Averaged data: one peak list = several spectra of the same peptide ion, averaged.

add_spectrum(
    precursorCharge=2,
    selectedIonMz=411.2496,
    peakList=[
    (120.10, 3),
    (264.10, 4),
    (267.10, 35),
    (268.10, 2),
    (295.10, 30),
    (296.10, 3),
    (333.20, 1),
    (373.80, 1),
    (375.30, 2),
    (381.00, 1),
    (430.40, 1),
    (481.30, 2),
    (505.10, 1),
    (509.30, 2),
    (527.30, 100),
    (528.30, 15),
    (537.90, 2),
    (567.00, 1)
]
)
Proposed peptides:
1) FFPILGK [95%]
PTMs: none
Formula: C43H64N8O8
Monoisotopic mass: 820.4847 Da
Protein's organism: Schizosaccharomyces pombe
Fragment assignments:
527.30,y5
264.10,y5²⁺
295.10,b2
509.30,y5-H2O
267.10,a2
528.30,y5 iso1

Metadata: The sample was obtained from Schizosaccharomyces pombe. Fragmented using CID. Low-resolution MS/MS; allow 0.5 m/z on fragment masses.